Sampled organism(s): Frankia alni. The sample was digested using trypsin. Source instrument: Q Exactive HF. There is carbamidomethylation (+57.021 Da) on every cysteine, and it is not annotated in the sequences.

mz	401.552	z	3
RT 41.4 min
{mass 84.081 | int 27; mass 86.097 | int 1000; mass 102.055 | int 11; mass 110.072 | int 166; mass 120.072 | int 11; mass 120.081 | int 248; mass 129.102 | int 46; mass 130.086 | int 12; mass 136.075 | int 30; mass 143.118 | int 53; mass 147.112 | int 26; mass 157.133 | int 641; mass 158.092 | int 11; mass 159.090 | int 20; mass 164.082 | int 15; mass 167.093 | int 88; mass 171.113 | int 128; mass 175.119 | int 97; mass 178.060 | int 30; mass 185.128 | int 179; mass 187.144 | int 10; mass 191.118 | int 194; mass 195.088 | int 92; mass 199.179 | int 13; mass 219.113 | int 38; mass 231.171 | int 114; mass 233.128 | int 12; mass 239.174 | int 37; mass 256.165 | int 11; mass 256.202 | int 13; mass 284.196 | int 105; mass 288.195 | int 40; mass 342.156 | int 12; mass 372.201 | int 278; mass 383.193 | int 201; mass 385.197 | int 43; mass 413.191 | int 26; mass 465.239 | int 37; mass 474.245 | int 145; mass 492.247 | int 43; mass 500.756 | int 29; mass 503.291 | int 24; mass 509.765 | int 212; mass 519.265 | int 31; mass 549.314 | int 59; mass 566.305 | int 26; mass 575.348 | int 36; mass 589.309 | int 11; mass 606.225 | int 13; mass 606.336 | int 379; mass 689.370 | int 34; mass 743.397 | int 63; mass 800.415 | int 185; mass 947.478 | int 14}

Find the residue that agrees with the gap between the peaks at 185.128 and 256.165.
gap=71.037; residue=alanine (A); residue mass=71.037

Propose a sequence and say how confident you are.
1. ALAFGHGFNIR (99%)

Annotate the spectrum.
immonium L/I	86.097
immonium H	110.072
immonium F	120.081
a2	157.133
y1-NH3	158.092
int GH-CO	167.093
y1	175.119
b2	185.128
int AF-CO	191.118
int GH	195.088
int AF	219.113
b3	256.165
int FGH	342.156
y6^2	372.201
int AFGH	413.191
y8^2	474.245
y9^2	509.765
y4	549.314
y10^2	566.305
y5-NH3	589.309
y5	606.336
y6	743.397
y7	800.415
y8	947.478

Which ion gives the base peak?
The ion at m/z 86.097 is immonium L/I, corresponding to the immonium ion of leucine or isoleucine.

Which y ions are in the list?
y1, y4, y5, y6, y7, y8, y9 and y10.

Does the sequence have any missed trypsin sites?
No site was missed.

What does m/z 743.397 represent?
That's y6 at m/z 743.397, in other words the last 6 residues (HGFNIR), charge 1+.